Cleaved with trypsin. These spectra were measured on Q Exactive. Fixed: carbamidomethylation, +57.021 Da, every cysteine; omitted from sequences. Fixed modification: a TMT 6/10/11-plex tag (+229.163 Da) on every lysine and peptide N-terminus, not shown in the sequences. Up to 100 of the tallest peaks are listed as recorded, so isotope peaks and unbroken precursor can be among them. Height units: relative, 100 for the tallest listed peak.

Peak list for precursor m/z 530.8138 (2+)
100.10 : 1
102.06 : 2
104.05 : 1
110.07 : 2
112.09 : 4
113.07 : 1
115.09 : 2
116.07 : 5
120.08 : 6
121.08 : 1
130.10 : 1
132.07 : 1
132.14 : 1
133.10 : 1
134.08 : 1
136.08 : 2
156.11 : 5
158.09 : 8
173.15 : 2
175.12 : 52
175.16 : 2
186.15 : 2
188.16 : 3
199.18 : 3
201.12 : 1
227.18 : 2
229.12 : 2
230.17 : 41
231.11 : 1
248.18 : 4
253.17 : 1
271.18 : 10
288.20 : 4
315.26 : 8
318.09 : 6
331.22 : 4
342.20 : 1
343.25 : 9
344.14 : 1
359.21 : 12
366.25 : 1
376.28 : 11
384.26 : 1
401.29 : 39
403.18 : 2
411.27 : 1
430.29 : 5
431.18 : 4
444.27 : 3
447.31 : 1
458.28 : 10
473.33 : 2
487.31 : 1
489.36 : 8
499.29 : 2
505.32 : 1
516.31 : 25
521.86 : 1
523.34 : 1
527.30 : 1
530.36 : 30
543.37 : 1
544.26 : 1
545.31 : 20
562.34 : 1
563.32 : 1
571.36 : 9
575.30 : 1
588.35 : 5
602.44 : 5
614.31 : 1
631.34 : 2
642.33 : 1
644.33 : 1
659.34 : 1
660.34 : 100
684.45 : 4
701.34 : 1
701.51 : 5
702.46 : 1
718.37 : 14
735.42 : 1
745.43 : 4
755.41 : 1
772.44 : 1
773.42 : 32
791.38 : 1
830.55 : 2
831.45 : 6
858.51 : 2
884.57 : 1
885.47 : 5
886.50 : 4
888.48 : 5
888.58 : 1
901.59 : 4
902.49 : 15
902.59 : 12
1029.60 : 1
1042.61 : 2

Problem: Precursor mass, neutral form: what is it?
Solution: Result 1059.613 Da; calc: (m/z − 1.00728) × 2.

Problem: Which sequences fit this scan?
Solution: ISDDIIR, probability 0.99

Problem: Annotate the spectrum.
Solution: 175.12 y(1), 288.20 y(2), 401.29 y(3), 516.31 y(4), 631.34 y(5), 718.37 y(6), 343.25 b(1), 430.29 b(2), 545.31 b(3), 660.34 b(4), 773.42 b(5), 886.50 b(6), 158.09 y(1)-NH3, 271.18 y(2)-NH3, 384.26 y(3)-NH3, 499.29 y(4)-NH3, 614.31 y(5)-NH3, 701.34 y(6)-NH3, 527.30 b(3)-H2O, 642.33 b(4)-H2O, 755.41 b(5)-H2O, 315.26 a(1), 745.43 a(5), 858.51 a(6), 199.18 int. II-CO, 201.12 int. DI-CO, 227.18 int. II, 229.12 int. DI, 318.09 int. SDD, 342.20 int. DII, 344.14 int. DDI, 431.18 int. SDDI, 112.09 imm(R-NH3), 230.17 intact tag

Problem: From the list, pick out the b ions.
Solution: b1, b2, b3, b4, b5 and b6.

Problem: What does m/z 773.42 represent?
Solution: m/z: 773.42 | Ion: b(5) | Description: the first 5 residues (ISDDI), charge 1+